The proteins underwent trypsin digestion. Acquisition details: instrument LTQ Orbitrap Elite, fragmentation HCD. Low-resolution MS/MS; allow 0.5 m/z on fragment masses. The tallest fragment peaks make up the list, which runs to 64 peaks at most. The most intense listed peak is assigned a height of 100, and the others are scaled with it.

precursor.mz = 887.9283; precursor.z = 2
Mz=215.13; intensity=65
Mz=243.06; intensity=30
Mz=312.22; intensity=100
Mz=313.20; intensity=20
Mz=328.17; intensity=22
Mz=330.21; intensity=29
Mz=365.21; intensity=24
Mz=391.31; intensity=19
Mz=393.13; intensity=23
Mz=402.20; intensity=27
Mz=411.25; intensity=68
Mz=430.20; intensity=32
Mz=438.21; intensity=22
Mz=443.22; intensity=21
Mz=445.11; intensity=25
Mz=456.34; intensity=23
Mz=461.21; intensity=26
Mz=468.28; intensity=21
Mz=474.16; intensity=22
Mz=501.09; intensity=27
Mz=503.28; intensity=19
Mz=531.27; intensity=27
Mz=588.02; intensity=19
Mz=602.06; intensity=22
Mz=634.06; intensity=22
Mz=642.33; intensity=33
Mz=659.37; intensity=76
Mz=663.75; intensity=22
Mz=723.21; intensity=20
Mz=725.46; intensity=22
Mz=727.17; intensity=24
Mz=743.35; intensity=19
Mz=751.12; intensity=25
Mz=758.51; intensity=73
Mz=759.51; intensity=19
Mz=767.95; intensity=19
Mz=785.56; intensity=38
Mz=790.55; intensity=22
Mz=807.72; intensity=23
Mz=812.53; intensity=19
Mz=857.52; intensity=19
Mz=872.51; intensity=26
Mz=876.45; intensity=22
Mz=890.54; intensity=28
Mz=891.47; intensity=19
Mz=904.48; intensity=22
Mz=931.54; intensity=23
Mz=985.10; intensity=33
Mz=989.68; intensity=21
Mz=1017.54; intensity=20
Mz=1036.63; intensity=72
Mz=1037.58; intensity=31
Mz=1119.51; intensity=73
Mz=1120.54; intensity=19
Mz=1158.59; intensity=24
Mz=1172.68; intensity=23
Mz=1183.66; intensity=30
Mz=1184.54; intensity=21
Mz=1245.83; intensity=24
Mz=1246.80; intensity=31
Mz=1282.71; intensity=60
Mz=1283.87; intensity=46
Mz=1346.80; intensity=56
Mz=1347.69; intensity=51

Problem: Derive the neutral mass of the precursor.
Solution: Neutral mass = 2 × (m/z − 1.00728) = 1773.842 Da.

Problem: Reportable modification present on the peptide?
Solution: Yes, the peptide bears oxidation on M6.

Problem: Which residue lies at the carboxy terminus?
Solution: R, arginine.

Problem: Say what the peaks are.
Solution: 215.13 [a2] | 243.06 [b2] | 312.22 [b3-H2O] | 330.21 [b3] | 402.20 [y3] | 411.25 [b4-H2O] | 531.27 [y4] | 659.37 [y5] | 758.51 [y6] | 759.51 [y6 isotope] | 872.51 [y7-NH3] | 1017.54 [b8] | 1036.63 [y8] | 1037.58 [y8 isotope] | 1183.66 [y9] | 1184.54 [y9 isotope] | 1346.80 [y10] | 1347.69 [y10 isotope]

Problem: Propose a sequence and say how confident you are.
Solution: ELSVYM[Oxidation]FMVQENLR, probability 0.98

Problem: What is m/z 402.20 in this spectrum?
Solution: That's y3 at m/z 402.20, in other words the last 3 residues (NLR), charge 1+.

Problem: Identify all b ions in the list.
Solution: b2, b3 and b8.

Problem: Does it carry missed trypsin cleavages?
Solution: No, none.

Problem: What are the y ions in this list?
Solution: y3, y4, y5, y6, y8, y9 and y10.